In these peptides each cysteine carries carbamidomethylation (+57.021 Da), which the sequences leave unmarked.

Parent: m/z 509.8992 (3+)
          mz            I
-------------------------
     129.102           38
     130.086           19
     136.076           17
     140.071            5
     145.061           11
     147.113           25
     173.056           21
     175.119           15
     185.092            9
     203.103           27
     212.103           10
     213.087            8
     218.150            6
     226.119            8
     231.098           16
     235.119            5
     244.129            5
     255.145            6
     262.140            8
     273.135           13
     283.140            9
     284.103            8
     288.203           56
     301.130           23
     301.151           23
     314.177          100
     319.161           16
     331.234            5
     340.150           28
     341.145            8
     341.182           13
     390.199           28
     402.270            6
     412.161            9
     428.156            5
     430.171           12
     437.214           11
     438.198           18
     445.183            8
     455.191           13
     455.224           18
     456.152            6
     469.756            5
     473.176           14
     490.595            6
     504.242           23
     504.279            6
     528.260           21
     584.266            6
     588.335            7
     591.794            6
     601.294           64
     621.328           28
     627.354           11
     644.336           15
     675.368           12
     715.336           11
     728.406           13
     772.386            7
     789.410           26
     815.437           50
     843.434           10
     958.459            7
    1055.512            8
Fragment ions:
ion	m/z
y1	147.11
y2	262.14
y3	319.16
y4	390.20
y5	504.24
y6	601.29
y6++	301.15
y7	715.34
y8	843.43
y9	958.46
y10	1055.51
y10++	528.26
b1	173.06
b3	473.18
y1-H2O	129.10
y1-NH3	130.09
y2-H2O	244.13
y6-NH3	584.27
a1	145.06
a3	445.18
internal PNA	283.14
internal PDK	341.18
internal PNAGD	455.19
internal PDKN	455.22
Y immonium	136.08
Best hit: (carb)-EYHPDKNPNAGDK [0.99]
PTMs: carbamylation on the N-terminus; Chemical formula: C64H94N20O24; Share of listed intensity explained: 42%; Backbone bonds with an ion: 11 of 12; Protein: DnaJ homolog subfamily A member 2 (DNAJA2, O60884); Organism: Homo sapiens; Residues the ladder does not order: Y2-H3

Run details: Sample origin: Homo sapiens. The sample: clinical group: histologically normal; time: adult; material: CD4+ T cells; extract: basic reversed-phase peptide fractionation; method: basic reversed-phase fractionation, LTQ Orbitrap Elite; fraction: 01. Proteins were digested with trypsin. Fragmentation mode: HCD.